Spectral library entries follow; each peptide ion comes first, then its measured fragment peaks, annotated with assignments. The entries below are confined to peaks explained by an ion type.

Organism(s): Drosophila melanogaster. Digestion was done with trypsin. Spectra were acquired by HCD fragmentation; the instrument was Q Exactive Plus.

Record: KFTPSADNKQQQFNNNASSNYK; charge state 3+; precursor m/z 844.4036
peak 249.123 I=38 "int. FT"
peak 258.160 I=59 "b2-H2O"
peak 259.144 I=42 "b2-NH3"
peak 276.171 I=238 "b2"
peak 310.176 I=55 "y2"
peak 359.208 I=54 "b3-H2O"
peak 360.192 I=47 "b3-NH3"
peak 371.156 I=35 "int. PSAD"
peak 377.219 I=353 "b3"
peak 424.220 I=62 "y3"
peak 511.252 I=86 "y4"
peak 559.287 I=34 "b10 2+"
peak 598.284 I=153 "y5"
peak 613.296 I=36 "int. PSADNK"
peak 623.313 I=43 "b11 2+"
peak 632.340 I=43 "b6"
peak 669.324 I=80 "y6"
peak 678.830 I=28 "b12-NH3 2+"
peak 687.344 I=38 "b12 2+"
peak 718.995 I=55 "y19 3+"
peak 747.370 I=95 "b7"
peak 751.873 I=27 "b13-H2O 2+"
peak 752.371 I=39 "b13-NH3 2+"
peak 752.682 I=95 "y20 3+"
peak 760.878 I=48 "b13 2+"
peak 762.847 I=25 "y13-H2O 2+"
peak 763.346 I=28 "y13-H2O 2+ 13C"
peak 783.363 I=86 "y7"
peak 817.899 I=30 "b14 2+"
peak 818.400 I=43 "b14 2+ 13C"
peak 838.400 I=312 "p-H2O 3+"
peak 838.730 I=745 "p-NH3 3+"
peak 861.411 I=47 "b8"
peak 884.408 I=41 "y15-NH3 2+"
peak 892.918 I=195 "y15 2+"
peak 897.408 I=104 "y8"
peak 950.431 I=61 "y16 2+"
peak 967.459 I=31 "b17 2+"
peak 985.948 I=57 "y17 2+"
peak 989.507 I=78 "b9"
peak 1011.449 I=204 "y9"
peak 1020.960 I=31 "y18-NH3 2+"
peak 1029.467 I=64 "y18 2+"
peak 1045.986 I=36 "b19-NH3 2+"
peak 1054.493 I=30 "b19 2+"
peak 1068.990 I=41 "y19-H2O 2+"
peak 1069.484 I=157 "y19-NH3 2+"
peak 1077.994 I=999 "y19 2+"
peak 1099.557 I=29 "b10-H2O"
peak 1111.512 I=91 "b20 2+"
peak 1117.566 I=30 "b10"
peak 1119.513 I=39 "y20-H2O 2+"
peak 1120.010 I=111 "y20-NH3 2+"
peak 1128.518 I=405 "y20 2+"
peak 1158.519 I=185 "y10"
peak 1184.539 I=34 "b21-NH3 2+"
peak 1193.047 I=59 "b21 2+"
peak 1193.542 I=134 "y21-NH3 2+"
peak 1202.052 I=239 "y21 2+"
peak 1269.557 I=32 "y11-NH3"
peak 1286.579 I=126 "y11"
peak 1397.612 I=44 "y12-NH3"
peak 1414.634 I=78 "y12"
peak 1542.692 I=45 "y13"
Confidence: 0.99

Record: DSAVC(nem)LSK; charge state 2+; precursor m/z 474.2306
peak 72.082 I=606 "imm V"
peak 84.082 I=239 "imm K-NH3"
peak 86.097 I=999 "imm L/I"
peak 88.040 I=223 "a1"
peak 129.103 I=286 "y1-H2O"
peak 130.087 I=59 "y1-NH3"
peak 131.082 I=94 "int. SA-CO"
peak 143.118 I=118 "int. AV-CO"
peak 147.113 I=184 "y1"
peak 159.077 I=71 "int. SA"
peak 171.113 I=74 "int. AV"
peak 173.129 I=118 "int. LS-CO"
peak 175.072 I=849 "a2"
peak 185.056 I=330 "b2-H2O"
peak 201.124 I=89 "int. LS"
peak 203.067 I=445 "b2"
peak 216.135 I=37 "y2-H2O"
peak 234.145 I=252 "y2"
peak 256.093 I=358 "b3-H2O"
peak 274.104 I=126 "b3"
peak 328.133 I=62 "int. VC(nem)"
peak 347.229 I=138 "y3"
peak 399.170 I=101 "int. AVC(nem)"
peak 416.715 I=36 "y7 2+"
peak 465.222 I=42 "p-H2O 2+"
peak 575.287 I=552 "y4"
peak 674.355 I=561 "y5"
peak 745.392 I=637 "y6"
peak 832.422 I=35 "y7"
Confidence: 0.99